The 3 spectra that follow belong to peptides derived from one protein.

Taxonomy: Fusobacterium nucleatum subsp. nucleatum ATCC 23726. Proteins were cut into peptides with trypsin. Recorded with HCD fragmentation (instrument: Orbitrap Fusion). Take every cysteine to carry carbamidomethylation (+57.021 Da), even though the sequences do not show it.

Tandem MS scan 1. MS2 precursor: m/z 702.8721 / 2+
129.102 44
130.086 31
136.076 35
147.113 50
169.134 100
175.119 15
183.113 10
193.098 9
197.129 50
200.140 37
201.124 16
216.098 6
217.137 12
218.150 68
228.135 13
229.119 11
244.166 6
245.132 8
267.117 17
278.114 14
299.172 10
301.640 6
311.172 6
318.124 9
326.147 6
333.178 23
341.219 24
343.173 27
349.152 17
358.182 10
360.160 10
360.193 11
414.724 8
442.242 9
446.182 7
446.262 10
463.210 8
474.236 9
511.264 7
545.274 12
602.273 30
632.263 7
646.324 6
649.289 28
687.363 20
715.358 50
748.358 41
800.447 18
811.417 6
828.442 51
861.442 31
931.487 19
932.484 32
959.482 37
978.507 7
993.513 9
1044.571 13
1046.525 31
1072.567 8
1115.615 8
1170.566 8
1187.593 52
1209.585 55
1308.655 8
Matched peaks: y1+ 147.113; y2+ 218.150; y3+ 333.178; y4+ 446.262; b3+ 343.173; b4+ 442.242; b5+ 602.273; b6+ 715.358; b6++ 358.182; b7+ 828.442; b7++ 414.724; b8+ 959.482; b9+ 1072.567; b10+ 1187.593; y1-H2O+ 129.102; y1-NH3+ 130.086; y2-H2O+ 200.140; y2-NH3+ 201.124; b3-NH3+ 326.147; b7-NH3+ 811.417; b10-NH3+ 1170.566; a6+ 687.363; a7+ 800.447; a8+ 931.487; a9+ 1044.571; int(MLD) 360.160
Putative IDs:
1) RADVCILMLDAK 99%

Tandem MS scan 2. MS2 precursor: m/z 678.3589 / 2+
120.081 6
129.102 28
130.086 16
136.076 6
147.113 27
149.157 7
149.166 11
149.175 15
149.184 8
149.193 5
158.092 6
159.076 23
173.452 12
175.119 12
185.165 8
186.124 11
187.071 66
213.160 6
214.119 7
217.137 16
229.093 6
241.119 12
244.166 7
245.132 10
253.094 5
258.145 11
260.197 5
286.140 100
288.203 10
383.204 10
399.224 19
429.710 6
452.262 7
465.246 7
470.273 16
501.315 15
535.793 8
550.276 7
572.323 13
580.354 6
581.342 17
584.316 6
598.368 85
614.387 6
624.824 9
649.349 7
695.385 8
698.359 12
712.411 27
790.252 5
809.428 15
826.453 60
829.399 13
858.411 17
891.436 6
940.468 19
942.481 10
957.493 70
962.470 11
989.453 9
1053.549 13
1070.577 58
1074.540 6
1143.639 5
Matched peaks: y1+ 147.113; y4+ 501.315; y5+ 598.368; y6+ 712.411; y7+ 826.453; y8+ 957.493; y9+ 1070.577; y9++ 535.793; b2+ 187.071; b3+ 286.140; b4+ 399.224; y1-H2O+ 129.102; y1-NH3+ 130.086; y5-H2O+ 580.354; y5-NH3+ 581.342; y6-NH3+ 695.385; y7-NH3+ 809.428; y8-NH3+ 940.468; y9-NH3+ 1053.549; a2+ 159.076; a3+ 258.145; int(VL-CO) 185.165; int(VL) 213.160; int(LM-CO) 217.137; int(NN) 229.093; int(LM) 245.132; int(PPTR) 452.262
Putative IDs:
1) DAVLMNNPPTRK 99%

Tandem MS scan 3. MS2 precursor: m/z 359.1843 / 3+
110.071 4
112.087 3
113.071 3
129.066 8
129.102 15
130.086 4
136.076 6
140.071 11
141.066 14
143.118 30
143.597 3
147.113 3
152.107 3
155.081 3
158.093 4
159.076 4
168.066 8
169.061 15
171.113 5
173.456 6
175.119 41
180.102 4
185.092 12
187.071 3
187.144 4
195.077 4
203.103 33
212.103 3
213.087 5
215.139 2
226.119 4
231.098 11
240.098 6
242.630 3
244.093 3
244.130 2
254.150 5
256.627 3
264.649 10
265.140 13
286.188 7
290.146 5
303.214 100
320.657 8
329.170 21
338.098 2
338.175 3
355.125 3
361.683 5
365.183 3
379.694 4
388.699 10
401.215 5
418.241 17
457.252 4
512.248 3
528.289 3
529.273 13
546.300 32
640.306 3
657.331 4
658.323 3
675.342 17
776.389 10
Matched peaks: y1+ 175.119; y2+ 303.214; y3+ 418.241; y4+ 546.300; y5+ 675.342; y5++ 338.175; y6+ 776.389; y6++ 388.699; b2+ 187.071; y1-NH3+ 158.093; y2-NH3+ 286.188; y2-NH3++ 143.597; y3-NH3+ 401.215; y4-H2O+ 528.289; y4-NH3+ 529.273; y4-H2O++ 264.649; y4-NH3++ 265.140; y5-H2O+ 657.331; y5-H2O++ 329.170; y6-H2O++ 379.694; b2-H2O+ 169.061; a2+ 159.076; int(GL-CO) 143.118; int(GL) 171.113; int(LT-CO) 187.144; int(TE-CO) 203.103; int(TE-H2O) 213.087; int(LT) 215.139; int(TE) 231.098; int(QD) 244.093; int(DK) 244.130; R-NH3 immonium 112.087
Putative IDs:
1) EGLTEQDKR 99%

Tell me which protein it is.
GTPase Der (der, Q8RGV7).

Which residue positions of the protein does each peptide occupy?
RADVCILMLDAK (258-269), EGLTEQDKR (270-278), DAVLMNNPPTRK (367-378).

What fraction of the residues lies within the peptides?
The covered part amounts to 33 of 440 residues (8%).